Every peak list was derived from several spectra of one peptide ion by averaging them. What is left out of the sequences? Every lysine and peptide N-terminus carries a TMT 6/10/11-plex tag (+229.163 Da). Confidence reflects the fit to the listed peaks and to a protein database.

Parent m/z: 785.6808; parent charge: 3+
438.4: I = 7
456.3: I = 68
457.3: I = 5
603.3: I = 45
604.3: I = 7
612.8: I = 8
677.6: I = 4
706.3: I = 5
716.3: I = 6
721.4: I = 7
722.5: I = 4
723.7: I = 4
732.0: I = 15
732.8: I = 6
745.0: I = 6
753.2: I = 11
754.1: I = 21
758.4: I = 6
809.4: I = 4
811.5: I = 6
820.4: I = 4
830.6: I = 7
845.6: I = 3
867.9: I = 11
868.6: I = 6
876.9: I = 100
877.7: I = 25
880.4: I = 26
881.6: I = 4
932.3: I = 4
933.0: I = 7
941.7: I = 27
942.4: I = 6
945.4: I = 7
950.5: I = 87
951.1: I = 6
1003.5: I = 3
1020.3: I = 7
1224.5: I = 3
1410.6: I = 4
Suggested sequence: EDSM(+15.99)TASQEDADNIM(+15.99)PSPR (confidence 99%)
Molecular formula: C90[13C]4H152N25[15N]O40S2
Backbone bonds with an ion: 8 of 18
Order not fixed by the main ion series: E1-T5, S7-E9, D10-A11, P16-R19
Peaks accounted for: 456.3 y4, 603.3 y5, 716.3 y6, 830.6 y7, 945.4 y8, 809.4 b5, 880.4 b6, 1224.5 b9, 612.8 b9(2+), 1410.6 b11, 820.4 b13(2+), 876.9 b14(2+), 950.5 b15(2+), 811.5 b13-H2O(2+), 867.9 b14-H2O(2+), 941.7 y17(2+) or b15-H2O(2+), 457.3 y4 M+1, 604.3 y5 M+1

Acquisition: Derived from Zea mays. The spectra were recorded with CID fragmentation. Fragment tolerance: 0.5 m/z.